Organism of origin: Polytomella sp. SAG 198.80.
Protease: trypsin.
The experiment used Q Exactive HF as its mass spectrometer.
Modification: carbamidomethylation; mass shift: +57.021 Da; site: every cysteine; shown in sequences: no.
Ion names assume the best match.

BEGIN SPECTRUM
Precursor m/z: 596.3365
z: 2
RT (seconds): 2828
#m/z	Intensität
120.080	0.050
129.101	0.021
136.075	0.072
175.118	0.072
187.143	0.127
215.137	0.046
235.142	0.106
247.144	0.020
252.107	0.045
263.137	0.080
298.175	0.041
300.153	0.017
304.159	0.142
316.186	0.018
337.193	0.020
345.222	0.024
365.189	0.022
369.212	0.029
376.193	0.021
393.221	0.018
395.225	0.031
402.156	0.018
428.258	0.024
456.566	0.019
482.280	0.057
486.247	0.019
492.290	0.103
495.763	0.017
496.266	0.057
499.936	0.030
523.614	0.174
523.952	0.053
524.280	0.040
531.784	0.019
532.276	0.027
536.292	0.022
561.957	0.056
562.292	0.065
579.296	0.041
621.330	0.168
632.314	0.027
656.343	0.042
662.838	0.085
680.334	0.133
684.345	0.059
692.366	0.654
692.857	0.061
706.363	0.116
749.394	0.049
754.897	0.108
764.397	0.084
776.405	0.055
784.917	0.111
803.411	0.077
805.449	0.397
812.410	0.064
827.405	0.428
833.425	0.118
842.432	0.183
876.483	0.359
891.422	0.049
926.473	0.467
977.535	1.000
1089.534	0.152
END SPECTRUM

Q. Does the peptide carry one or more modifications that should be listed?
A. Negative.

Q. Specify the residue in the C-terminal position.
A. Arginine, i.e. R.

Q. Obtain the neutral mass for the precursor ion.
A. The expression (m/z − 1.00728) × 2 evaluates to 1190.658 Da.

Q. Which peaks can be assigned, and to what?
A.
y1 +R 175.118
y3 +FA 393.221
y4 +V 492.290
y5 +E 621.330
y6 +A 692.366
y7 +L 805.449
y8 +A 876.483
y9 +T 977.535
b2 +TL 215.137
b3 +T 316.186
y3-NH3 376.193
b3-H2O 298.175
b4-H2O 369.212
a2 187.143
internal VF 247.144
internal AEV 300.153
immonium F 120.080

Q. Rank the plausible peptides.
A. TLTALAEVFAR
Estimated confidence: 99%